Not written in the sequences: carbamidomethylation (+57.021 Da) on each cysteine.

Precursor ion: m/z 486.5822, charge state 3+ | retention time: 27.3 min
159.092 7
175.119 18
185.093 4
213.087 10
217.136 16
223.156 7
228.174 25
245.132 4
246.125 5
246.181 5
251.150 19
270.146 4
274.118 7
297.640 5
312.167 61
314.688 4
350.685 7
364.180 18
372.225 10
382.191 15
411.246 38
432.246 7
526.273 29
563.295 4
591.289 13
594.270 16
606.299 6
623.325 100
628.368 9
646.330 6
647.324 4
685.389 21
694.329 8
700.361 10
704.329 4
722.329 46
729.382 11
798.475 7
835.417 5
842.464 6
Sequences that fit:
1) HLMPDAGLPDVHR (confidence 99%)
PTMs: none; Chemical formula: C63H100N20O18S; Theoretical neutral mass: 1456.7245 Da; Intensity explained: 71%; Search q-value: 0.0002; Source protein: Sphingomyelin phosphodiesterase (SMPD1, F6PH25); Position in protein: 804-816; Order taken from the database: H1-L2, P4-D5, A6-G7, V11-H12
Fragment annotation:
y1 175.119
y3 411.246
y4 526.273
y5 623.325
y5++ 312.167
b2 251.150
b3 382.191
b5 594.270
b5++ 297.640
b7 722.329
b8 835.417
y5-NH3 606.299
b3-H2O 364.180
a2 223.156
a7 694.329
int PD-CO 185.093
int PD 213.087
int LM-CO 217.136
int LM 245.132

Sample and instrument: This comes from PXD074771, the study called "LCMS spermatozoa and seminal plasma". organism=Equus caballus. Sample details: material: spermatozoa (semen pellet). The peptides come from proteins digested with trypsin. Run on Q Exactive HF, fragmented with HCD.